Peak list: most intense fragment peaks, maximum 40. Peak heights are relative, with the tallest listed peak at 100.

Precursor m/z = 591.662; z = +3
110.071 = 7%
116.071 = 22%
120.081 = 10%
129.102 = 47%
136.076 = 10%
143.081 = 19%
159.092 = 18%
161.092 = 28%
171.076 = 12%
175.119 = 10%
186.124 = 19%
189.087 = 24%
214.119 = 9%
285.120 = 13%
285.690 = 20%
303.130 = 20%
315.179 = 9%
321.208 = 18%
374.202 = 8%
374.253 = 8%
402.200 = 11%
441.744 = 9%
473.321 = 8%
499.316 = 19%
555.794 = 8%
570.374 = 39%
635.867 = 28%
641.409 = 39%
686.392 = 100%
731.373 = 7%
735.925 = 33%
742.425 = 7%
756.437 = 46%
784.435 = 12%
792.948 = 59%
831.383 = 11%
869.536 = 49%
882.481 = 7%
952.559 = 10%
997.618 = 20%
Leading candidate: STNVTSWKLDAPVKAR
Confidence: 99%
PTMs: none; Molecular formula: C78H129N23O24; Share of listed intensity explained: 73%; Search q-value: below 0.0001; Species: Akkermansia muciniphila; Measured neutral mass: 1771.964 Da; Order not shown by the fragments: S1-T2, S6-W7, K8-L9, K14-A15
Labelled peaks:
110.071 = 7% (n/a)
116.071 = 22% (n/a)
120.081 = 10% (n/a)
129.102 = 47% (n/a)
136.076 = 10% (n/a)
143.081 = 19% (n/a)
159.092 = 18% (imm. W)
161.092 = 28% (a2)
171.076 = 12% (b2-H2O)
175.119 = 10% (y1)
186.124 = 19% (int NV-CO)
189.087 = 24% (b2)
214.119 = 9% (int NV)
285.120 = 13% (b3-H2O)
285.690 = 20% (y5 2+)
303.130 = 20% (b3)
315.179 = 9% (n/a)
321.208 = 18% (y6 2+)
374.202 = 8% (a4)
374.253 = 8% (y3)
402.200 = 11% (b4)
441.744 = 9% (n/a)
473.321 = 8% (y4)
499.316 = 19% (y9 2+)
555.794 = 8% (n/a)
570.374 = 39% (y5)
635.867 = 28% (y11 2+)
641.409 = 39% (y6)
686.392 = 100% (y12 2+)
731.373 = 7% (n/a)
735.925 = 33% (y13 2+)
742.425 = 7% (n/a)
756.437 = 46% (y7)
784.435 = 12% (y14-NH3 2+)
792.948 = 59% (y14 2+)
831.383 = 11% (n/a)
869.536 = 49% (n/a)
882.481 = 7% (n/a)
952.559 = 10% (n/a)
997.618 = 20% (y9)

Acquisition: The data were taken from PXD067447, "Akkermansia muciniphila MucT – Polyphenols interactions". Organism(s): Akkermansia muciniphila ATCC BAA-835. The sample: strain: MucT (ATCC BAA-835); material: cells; medium: basal medium; treatment: vehicle control; time: 12 h. Protease used: trypsin. Instrument and fragmentation method: Orbitrap Exploris 480, HCD.